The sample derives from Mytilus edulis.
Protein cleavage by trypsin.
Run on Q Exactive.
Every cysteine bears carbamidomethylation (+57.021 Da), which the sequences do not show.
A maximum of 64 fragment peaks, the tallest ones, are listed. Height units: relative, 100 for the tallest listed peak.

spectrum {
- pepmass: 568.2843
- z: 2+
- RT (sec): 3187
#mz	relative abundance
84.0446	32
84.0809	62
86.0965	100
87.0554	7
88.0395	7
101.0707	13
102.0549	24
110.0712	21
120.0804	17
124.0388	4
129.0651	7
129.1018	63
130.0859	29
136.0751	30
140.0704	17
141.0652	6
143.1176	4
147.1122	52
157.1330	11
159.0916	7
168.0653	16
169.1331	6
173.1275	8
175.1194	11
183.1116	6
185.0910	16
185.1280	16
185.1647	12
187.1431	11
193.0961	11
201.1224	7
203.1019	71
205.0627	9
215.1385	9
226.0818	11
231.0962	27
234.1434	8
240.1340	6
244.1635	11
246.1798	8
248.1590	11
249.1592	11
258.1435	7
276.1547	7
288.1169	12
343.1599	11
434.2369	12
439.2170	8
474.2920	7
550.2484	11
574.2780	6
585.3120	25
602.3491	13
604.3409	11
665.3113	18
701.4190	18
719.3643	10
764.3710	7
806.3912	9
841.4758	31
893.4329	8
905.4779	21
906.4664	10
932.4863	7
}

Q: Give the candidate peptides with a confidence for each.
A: TEGM[Oxidation]VQDLVK (confidence 99%)

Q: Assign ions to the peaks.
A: 147.1122: y1, 246.1798: y2, 474.2920: y4, 602.3491: y5, 701.4190: y6, 905.4779: y8, 231.0962: b2, 288.1169: b3, 129.1018: y1-18, 130.0859: y1-17, 841.4758: y8-64, 203.1019: a2, 343.1599: internal VQD, 84.0446: immonium E-18, 84.0809: immonium K-17, 86.0965: immonium L/I, 88.0395: immonium D, 101.0707: immonium Q, 102.0549: immonium E